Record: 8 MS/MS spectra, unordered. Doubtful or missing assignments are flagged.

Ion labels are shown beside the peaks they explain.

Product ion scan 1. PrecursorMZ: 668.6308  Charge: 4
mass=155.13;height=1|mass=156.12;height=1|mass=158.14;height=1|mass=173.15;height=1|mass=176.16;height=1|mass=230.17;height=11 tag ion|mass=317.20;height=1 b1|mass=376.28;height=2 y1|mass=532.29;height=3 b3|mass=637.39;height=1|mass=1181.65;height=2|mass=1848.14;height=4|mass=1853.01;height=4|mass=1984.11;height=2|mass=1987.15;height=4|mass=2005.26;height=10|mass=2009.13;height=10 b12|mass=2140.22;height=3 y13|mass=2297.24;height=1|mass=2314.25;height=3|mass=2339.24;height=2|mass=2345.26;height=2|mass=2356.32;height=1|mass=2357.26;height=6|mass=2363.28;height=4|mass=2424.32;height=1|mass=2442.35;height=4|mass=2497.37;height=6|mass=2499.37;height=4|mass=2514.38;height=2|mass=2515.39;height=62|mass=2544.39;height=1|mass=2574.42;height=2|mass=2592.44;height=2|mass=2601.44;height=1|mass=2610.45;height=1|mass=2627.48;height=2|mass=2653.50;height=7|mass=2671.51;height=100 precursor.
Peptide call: [TMT6plex]-SSQPLASK[TMT6plex]QEK[TMT6plex]DGTEK[TMT6plex] with a sodium ion in place of a proton (+21.982 Da); the site is not settled 0.40

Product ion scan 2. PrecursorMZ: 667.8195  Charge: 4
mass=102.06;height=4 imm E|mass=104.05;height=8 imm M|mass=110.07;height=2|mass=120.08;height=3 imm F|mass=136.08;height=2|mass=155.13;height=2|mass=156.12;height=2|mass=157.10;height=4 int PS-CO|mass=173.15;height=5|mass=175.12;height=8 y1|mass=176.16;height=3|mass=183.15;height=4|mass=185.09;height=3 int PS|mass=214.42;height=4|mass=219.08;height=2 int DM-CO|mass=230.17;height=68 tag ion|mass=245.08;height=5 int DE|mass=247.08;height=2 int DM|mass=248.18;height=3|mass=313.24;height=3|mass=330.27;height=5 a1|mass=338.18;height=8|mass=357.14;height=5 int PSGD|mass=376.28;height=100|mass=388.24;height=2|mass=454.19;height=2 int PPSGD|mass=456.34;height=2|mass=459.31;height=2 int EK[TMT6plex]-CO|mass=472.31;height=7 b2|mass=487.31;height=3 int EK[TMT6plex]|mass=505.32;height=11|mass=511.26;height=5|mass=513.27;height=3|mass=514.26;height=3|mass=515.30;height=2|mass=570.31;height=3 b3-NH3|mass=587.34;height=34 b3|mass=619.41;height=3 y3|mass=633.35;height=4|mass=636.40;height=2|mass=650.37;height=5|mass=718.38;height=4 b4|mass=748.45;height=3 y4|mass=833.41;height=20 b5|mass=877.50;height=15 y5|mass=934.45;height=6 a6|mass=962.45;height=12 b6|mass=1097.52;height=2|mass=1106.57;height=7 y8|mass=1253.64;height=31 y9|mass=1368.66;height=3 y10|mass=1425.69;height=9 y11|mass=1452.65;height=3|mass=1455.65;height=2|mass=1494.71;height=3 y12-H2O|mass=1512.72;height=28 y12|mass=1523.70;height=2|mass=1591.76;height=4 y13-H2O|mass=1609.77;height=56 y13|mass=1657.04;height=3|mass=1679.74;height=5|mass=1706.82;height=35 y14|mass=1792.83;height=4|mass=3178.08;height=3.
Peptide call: [TMT6plex]-KNDMDEPPSGDFGGDEEK[TMT6plex]SR 0.85; K[TMT6plex]NDMDEPPSGDFGGDEEK[TMT6plex]SR 0.10

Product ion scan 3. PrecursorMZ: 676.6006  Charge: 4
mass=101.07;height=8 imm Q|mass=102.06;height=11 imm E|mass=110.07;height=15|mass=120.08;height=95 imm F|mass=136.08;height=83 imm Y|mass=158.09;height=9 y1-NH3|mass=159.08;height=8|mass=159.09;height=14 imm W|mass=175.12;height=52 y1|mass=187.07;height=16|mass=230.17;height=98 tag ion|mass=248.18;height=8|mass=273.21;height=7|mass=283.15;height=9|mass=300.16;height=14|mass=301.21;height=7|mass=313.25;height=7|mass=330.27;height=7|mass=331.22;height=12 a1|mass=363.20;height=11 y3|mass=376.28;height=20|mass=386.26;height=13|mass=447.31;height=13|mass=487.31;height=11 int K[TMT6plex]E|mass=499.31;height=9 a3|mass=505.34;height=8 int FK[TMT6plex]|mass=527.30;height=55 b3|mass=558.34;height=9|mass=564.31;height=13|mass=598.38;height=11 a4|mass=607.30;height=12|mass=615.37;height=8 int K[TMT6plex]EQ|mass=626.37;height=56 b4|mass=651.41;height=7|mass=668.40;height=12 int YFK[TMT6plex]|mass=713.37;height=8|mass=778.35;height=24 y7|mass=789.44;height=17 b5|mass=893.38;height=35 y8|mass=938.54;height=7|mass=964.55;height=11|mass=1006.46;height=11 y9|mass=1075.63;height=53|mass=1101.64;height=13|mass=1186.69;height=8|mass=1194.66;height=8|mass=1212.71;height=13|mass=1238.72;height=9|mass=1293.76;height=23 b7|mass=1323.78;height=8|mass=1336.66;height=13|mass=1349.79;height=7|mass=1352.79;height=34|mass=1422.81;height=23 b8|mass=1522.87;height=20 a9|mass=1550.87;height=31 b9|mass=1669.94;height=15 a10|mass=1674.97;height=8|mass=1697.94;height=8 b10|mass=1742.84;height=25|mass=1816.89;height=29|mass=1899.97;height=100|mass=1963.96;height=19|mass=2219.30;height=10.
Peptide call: [TMT6plex]-EPAVYFK[TMT6plex]EQFLDGDGWTSR 0.99

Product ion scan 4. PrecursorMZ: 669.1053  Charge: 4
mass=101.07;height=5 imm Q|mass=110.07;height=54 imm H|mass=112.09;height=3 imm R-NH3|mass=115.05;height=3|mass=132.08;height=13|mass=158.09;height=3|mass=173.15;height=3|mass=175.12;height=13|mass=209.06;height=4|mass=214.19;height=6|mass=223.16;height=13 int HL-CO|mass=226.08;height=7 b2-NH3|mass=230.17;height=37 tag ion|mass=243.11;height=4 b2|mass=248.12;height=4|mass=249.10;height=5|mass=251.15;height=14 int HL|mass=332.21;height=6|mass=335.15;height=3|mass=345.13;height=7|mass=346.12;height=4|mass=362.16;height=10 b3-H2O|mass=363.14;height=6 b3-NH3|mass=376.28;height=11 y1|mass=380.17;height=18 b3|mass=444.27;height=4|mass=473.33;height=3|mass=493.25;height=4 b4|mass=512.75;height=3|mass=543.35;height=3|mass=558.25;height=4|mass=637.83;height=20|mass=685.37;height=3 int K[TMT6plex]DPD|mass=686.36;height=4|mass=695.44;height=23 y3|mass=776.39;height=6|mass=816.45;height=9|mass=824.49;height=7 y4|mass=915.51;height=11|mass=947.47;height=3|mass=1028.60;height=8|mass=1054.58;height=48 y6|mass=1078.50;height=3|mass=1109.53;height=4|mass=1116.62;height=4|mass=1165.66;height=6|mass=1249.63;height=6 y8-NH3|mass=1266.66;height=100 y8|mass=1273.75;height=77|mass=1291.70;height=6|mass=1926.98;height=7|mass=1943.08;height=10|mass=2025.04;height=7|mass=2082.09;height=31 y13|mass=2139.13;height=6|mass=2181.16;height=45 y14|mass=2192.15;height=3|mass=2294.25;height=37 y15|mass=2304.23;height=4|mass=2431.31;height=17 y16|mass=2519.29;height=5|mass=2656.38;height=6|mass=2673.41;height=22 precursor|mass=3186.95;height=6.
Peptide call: NQHLVSQQK[TMT6plex]DPDTEEYRK[TMT6plex] 0.99

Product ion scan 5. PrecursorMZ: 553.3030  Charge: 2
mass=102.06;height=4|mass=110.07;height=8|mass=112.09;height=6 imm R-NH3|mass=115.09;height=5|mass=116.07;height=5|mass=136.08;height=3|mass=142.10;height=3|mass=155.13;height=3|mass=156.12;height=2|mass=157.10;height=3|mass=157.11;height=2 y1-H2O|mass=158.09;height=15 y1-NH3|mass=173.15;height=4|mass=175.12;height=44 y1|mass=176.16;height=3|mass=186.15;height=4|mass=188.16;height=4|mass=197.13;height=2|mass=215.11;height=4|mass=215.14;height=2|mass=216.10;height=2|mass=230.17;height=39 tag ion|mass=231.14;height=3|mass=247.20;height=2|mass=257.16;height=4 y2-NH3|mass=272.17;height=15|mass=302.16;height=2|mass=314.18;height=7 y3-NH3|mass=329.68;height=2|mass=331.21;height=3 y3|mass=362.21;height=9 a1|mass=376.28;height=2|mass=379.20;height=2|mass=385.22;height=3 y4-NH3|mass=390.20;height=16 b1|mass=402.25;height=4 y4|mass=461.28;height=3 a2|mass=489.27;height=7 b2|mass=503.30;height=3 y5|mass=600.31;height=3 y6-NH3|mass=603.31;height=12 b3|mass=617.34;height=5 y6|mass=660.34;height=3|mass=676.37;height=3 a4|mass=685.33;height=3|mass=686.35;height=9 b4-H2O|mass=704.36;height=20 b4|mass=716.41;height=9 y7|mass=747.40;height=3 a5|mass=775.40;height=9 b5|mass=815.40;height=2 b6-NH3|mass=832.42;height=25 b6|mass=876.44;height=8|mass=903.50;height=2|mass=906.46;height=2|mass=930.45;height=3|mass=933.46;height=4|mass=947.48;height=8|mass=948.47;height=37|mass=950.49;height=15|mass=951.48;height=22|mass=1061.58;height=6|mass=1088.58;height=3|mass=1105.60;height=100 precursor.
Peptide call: [TMT6plex]-C[Carbamidomethyl]VNTAGVR 0.99

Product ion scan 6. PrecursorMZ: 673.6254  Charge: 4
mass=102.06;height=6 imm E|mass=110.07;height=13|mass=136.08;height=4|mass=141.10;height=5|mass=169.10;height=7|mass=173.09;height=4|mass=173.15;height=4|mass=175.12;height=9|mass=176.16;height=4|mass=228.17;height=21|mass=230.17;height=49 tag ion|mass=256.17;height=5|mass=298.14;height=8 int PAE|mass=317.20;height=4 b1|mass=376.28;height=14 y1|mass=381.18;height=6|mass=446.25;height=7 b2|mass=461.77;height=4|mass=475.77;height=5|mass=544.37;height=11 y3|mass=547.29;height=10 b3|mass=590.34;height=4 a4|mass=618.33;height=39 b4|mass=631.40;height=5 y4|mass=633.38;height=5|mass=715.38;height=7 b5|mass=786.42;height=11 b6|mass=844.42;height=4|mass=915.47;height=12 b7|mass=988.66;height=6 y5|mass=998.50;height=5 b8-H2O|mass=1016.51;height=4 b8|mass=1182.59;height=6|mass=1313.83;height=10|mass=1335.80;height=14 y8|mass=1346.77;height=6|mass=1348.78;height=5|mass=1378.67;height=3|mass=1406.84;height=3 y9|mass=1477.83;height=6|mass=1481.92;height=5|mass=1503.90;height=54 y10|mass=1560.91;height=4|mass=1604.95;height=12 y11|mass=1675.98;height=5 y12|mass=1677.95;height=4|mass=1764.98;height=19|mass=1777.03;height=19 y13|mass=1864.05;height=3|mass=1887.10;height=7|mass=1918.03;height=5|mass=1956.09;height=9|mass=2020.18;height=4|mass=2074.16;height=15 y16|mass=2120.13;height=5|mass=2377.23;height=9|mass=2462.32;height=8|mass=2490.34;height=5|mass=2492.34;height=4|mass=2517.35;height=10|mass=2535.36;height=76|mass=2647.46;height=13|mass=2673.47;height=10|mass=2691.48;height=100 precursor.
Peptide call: [TMT6plex]-SETAPAETATPAPVEK[TMT6plex]SPAK[TMT6plex], carrying a sodium ion in place of a proton (+21.982 Da) at an undetermined site 0.90

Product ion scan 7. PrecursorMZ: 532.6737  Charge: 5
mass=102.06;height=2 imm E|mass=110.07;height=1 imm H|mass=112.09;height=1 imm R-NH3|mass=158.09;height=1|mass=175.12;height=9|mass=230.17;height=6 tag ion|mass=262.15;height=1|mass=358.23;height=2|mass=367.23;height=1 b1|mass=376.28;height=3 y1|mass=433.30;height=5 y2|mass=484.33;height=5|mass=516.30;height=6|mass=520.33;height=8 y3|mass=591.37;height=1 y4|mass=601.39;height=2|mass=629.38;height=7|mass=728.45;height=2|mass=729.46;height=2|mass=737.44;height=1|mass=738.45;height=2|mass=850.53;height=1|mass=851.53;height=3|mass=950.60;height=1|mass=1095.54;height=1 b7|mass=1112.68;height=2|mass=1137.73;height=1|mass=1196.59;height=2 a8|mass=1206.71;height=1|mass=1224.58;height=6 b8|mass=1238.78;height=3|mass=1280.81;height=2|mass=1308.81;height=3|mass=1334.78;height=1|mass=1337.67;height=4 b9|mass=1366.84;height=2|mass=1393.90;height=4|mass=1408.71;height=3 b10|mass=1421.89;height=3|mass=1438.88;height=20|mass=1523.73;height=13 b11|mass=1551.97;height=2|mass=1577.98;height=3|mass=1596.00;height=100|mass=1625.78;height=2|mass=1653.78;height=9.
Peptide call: [TMT6plex]-HAEQERDELADEITNSASGK[TMT6plex] via the M+1 peak 0.99

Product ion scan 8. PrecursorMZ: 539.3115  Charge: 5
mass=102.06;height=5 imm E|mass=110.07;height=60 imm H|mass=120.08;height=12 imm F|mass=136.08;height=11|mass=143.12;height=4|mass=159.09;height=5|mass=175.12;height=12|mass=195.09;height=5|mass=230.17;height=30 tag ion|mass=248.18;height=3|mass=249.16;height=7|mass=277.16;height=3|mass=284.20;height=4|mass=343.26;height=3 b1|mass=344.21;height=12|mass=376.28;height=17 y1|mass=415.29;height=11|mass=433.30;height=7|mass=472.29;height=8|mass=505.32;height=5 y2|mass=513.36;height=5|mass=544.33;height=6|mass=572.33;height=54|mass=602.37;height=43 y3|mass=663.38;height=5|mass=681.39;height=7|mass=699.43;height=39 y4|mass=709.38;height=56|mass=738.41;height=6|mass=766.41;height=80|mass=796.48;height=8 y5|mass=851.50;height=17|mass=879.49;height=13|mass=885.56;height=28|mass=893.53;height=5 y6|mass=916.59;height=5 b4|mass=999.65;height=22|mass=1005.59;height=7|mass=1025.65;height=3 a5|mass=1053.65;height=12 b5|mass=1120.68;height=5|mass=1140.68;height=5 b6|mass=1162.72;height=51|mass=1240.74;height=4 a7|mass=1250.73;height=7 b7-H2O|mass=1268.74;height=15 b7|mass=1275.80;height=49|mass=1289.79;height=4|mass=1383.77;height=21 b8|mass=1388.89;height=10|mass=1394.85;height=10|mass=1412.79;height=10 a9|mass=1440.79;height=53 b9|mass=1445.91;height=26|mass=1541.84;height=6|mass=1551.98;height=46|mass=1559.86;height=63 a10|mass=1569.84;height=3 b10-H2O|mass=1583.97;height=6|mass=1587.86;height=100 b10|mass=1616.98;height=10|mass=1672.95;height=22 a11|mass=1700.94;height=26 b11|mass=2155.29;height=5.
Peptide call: [TMT6plex]-LSEK[TMT6plex]HSQN[Deamidated]GFIVPPPPEK[TMT6plex] 0.98

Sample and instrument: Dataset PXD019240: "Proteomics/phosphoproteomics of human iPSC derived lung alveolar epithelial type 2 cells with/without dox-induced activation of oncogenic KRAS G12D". The material is from Homo sapiens. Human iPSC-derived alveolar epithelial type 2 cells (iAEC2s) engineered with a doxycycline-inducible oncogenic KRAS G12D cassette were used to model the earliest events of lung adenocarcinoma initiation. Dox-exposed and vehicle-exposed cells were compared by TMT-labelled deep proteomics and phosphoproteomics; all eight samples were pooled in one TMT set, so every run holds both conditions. Digestion: trypsin. The mass spectrometer used for acquisition was Q Exactive HF-X. Multiply charged fragments may be listed at their singly charged m/z, since the data were charge-deconvoluted.